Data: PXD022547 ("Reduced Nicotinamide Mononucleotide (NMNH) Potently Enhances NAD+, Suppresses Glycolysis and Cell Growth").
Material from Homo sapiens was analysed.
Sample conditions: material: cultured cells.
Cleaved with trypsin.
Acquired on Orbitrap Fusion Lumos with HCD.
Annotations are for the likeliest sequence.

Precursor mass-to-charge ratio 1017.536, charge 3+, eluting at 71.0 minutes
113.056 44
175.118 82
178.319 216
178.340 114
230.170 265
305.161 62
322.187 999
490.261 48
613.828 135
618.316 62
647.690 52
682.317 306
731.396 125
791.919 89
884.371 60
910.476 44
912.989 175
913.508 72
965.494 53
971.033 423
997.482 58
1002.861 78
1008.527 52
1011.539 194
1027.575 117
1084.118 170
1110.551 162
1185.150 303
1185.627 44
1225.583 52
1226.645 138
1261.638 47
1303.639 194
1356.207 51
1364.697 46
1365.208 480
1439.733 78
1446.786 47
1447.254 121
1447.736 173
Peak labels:
- 175.118: y1 +R
- 322.187: y2 +F
- 682.317: y6
- 884.371: y8 +SD
- 1110.551: y10 +II
- 1225.583: y11 +D
- 791.919: y12++ +K(tmt)
- 912.989: y14++ +LE
- 490.261: b2 +(tmt)-EM
- 1226.645: b6
- 613.828: b6++
- 913.508: b9++ +LEK(tmt)
- 971.033: b10++ +D
- 1027.575: b11++ +I
- 1084.118: b12++ +I
- 1185.150: b14++ +SD
- 1365.208: b18++
- 305.161: y2-NH3
- 1356.207: b18-H2O++
- 1011.539: prec-H2O+++
- 230.170: whole tag
Peptide matches:
1) (tmt)-EMYK(tmt)TDLEK(tmt)DIISDTSGDFR 0.99
Modifications: a TMT 6/10/11-plex tag on the N-terminus, a TMT 6/10/11-plex tag on K4 and a TMT 6/10/11-plex tag on K9; Elemental formula: C125[13C]12H219N28[15N]3O44S; Calculated monoisotopic mass: 3049.5887 Da; Intensity explained: 73%; Cleavages seen: 10 of 19; Measured neutral mass: 3049.586 Da; Order not shown by the fragments: E1-M2, Y3-D6, L7-E8, S13-D14, T15-D18